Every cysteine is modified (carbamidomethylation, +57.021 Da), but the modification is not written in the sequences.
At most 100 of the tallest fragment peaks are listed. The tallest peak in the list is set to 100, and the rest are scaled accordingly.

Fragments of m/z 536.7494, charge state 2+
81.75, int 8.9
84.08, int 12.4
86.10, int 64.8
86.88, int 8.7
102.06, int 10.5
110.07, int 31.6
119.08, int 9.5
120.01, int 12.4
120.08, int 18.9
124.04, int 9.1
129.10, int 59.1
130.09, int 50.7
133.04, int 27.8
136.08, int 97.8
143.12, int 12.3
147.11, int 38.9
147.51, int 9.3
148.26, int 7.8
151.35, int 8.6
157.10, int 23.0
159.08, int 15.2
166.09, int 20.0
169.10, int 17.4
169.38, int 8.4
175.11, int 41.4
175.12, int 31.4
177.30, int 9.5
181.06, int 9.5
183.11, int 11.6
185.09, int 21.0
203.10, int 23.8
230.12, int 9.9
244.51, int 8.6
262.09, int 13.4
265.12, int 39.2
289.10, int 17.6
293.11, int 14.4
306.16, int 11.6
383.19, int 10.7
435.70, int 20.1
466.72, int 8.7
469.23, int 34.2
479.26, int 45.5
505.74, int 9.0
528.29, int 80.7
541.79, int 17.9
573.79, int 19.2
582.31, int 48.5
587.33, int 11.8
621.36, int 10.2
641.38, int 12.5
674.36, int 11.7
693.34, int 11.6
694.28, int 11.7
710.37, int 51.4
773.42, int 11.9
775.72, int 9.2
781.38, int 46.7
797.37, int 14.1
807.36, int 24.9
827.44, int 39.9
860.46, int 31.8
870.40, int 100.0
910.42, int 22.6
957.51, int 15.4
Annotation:
- y1+, 175.12
- y2+, 306.16
- y3+, 469.23
- y4+, 582.31
- y5+, 710.37
- y6+, 870.40
- y6++, 435.70
- b2+, 203.10
- y5-NH3+, 693.34
- b2-H2O+, 185.09
- a2+, 175.11
- L/I immonium, 86.10
- C(cam) immonium, 133.04
- Y immonium, 136.08
Rank 1: TTCQLYMR (99%)
Chemical formula: C44H73N13O14S2
Monoisotopic mass: 1071.4841 Da
Precursor error: +0.1 ppm
Matched intensity: 37%
Backbone bonds with an ion: 6 of 7
Peptide ends: one end was not made by the enzyme
Residues whose order the peaks leave open: none

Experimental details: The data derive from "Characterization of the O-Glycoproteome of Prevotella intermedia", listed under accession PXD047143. Species: Prevotella intermedia ATCC 25611 = DSM 20706. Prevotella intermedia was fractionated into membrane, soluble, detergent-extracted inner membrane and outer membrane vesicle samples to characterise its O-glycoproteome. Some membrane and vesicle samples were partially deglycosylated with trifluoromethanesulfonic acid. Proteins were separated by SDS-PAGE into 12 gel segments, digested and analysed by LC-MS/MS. Sample details: strain: ATCC 25611. The digesting enzyme was trypsin. The mass spectrometer used for acquisition was Orbitrap Fusion Lumos.